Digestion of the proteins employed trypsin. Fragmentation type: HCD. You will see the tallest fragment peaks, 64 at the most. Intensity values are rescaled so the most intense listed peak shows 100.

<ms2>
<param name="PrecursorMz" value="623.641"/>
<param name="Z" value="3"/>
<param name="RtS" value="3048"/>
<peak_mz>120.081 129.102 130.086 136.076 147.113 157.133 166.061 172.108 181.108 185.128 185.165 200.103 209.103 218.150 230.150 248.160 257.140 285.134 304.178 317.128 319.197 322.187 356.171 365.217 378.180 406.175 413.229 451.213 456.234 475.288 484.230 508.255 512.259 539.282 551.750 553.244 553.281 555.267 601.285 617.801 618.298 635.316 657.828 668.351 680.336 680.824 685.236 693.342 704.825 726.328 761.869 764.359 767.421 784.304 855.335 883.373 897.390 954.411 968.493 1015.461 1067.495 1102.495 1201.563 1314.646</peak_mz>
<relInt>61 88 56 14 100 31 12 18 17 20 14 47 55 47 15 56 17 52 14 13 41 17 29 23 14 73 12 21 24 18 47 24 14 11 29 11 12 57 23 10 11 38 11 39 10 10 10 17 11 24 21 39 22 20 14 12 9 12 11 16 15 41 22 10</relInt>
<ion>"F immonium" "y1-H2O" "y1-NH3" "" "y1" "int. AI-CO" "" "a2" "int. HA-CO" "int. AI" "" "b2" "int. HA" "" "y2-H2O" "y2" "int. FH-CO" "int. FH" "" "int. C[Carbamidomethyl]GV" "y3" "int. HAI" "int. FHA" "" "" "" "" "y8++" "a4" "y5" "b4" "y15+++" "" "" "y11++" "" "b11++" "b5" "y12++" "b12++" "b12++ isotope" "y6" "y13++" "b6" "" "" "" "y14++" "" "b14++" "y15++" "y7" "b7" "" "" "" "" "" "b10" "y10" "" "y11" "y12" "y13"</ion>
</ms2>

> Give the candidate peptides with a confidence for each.
[Carbamyl]-GVFHAIVSGGHEC[Carbamidomethyl]GVATK, probability 0.99